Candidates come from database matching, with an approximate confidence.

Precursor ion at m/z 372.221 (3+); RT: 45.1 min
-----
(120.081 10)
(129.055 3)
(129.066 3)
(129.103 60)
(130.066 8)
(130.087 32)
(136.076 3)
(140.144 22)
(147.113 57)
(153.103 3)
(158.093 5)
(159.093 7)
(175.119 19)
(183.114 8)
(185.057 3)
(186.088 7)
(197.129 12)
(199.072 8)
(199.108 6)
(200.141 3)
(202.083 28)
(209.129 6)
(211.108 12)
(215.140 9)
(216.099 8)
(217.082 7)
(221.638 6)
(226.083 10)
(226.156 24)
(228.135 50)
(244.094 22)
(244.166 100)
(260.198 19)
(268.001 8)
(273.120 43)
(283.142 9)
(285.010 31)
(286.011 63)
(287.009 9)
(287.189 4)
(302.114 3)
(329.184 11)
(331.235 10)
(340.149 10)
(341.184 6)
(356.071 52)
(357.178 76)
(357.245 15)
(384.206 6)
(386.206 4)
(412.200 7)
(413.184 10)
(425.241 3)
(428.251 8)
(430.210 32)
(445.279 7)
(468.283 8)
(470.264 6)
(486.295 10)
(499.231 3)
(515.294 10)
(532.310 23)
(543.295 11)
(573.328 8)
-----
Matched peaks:
- y1-H2O, 129.103
- y1-NH3, 130.087
- y1, 147.113
- a2, 200.141
- b2-NH3, 211.108
- b2, 228.135
- y2, 260.198
- internal SNA, 273.120
- a3, 329.184
- y3, 331.235
- b3-NH3, 340.149
- b3, 357.178
- internal LSNA, 386.206
- y4-NH3, 428.251
- y4, 445.279
- b4, 470.264
- y5, 532.310
Shortlist:
- INEILSNALK (prob. 99%)
Calculated monoisotopic mass: 1113.6394 Da | Explained intensity: 40% | Cleavages seen: 8 of 9 | From protein: Heterogeneous nuclear ribonucleoprotein M (HNRNPM, P52272) | Residues: 372-381 | Neutral mass: 1113.641 Da | Residues whose order the peaks leave open: I1-N2
Probable second peptide in the scan: KWDLSELPK (3+), giving y2 244.166, b3 430.210, y4 486.295, b4 543.295, y5 573.328

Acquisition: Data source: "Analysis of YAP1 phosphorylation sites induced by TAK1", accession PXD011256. Sample organism: Homo sapiens. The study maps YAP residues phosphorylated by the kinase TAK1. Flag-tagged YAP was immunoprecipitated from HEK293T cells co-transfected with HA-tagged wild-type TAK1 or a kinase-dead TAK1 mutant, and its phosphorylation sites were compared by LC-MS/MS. Experimental condition: strain: HEK293T; material: cells; genotype: Flag-YAP with HA-TAK1 kinase-dead overexpression; extract: anti-Flag immunoprecipitate (YAP). Digestion was done with trypsin. MS2 spectra: HCD, acquired on LTQ Orbitrap Elite.